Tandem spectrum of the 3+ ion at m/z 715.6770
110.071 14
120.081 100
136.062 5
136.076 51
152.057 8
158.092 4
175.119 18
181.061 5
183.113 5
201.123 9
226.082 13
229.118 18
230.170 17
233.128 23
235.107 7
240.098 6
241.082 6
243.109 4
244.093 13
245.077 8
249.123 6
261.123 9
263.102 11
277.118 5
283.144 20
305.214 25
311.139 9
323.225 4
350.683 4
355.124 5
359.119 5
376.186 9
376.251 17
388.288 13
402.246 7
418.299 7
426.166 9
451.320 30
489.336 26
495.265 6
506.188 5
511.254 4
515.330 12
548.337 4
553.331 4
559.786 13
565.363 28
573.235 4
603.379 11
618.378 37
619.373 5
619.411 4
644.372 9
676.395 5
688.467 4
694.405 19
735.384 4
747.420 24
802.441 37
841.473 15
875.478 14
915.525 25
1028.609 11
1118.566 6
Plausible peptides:
#1 IDFYFDENPYFENK(+304.21) 0.90
Formula: C96[13C]7H138N18[15N]2O30
Theoretical neutral mass: 2144.0063 Da
Share of listed intensity explained: 39%
Cleavages seen: 6 of 13
Residues the ladder does not order: I1-D2, Y4-Y10
Peaks accounted for: 451.32 y1; 565.36 y2; 694.41 y3; 841.47 y4; 229.12 b2; 376.19 b3; 548.34 y2-NH3; 676.40 y3-H2O; 201.12 a2; 359.12 internal-DEN; 426.17 internal-DFY; 506.19 internal-FDEN; 573.24 internal-DFYF; 120.08 imm(F); 136.08 imm(Y); 305.21 intact tag

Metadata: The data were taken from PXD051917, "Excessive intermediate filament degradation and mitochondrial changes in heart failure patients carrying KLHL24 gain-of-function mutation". The sample comes from Homo sapiens. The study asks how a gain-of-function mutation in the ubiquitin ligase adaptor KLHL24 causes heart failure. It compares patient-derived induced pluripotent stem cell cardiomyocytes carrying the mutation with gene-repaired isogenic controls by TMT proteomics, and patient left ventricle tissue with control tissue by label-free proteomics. Protein cleavage by trypsin. Fragmentation was carried out by HCD, with Orbitrap Exploris 480 as the instrument.